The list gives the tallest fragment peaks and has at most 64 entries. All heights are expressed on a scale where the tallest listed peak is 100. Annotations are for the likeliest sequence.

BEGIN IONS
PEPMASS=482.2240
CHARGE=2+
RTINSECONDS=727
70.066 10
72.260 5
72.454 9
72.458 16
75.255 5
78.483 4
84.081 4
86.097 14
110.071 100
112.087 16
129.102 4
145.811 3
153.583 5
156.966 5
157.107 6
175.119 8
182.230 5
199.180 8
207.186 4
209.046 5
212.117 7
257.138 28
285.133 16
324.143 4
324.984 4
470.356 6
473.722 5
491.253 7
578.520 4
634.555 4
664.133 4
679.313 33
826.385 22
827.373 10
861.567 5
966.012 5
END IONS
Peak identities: y1+ at 175.119, y5+ at 491.253, y7+ at 679.313, y8+ at 826.385, b2+ at 285.133, y1-H2O+ at 157.107, b3-H2O+ at 324.143, a2+ at 257.138, imm H at 110.071, imm R-NH3 at 112.087
Peptide candidates:
1) HFGMTAGSR (0.99)
Mods: none | Neutral mass: 962.433 Da

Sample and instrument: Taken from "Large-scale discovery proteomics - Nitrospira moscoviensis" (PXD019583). Sampled organism(s): Nitrospira moscoviensis. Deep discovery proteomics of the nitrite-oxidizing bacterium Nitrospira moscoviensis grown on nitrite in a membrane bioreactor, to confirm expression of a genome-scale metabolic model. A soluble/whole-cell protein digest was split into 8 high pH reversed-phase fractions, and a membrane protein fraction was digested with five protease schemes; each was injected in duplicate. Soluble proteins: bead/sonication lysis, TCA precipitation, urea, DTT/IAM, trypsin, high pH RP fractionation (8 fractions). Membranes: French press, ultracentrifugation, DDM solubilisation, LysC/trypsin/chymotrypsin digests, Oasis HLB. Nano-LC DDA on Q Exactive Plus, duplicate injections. Experimental condition: run type: fraction series; strain: M-1; genome: NZ_CP011801.1; material: cells; medium: NOB mineral salts medium with nitrite; setting: membrane bioreactor, steady state; extract: soluble protein fraction, high pH reversed-phase fractionated; fraction: high pH fraction 5. Proteins were digested with trypsin.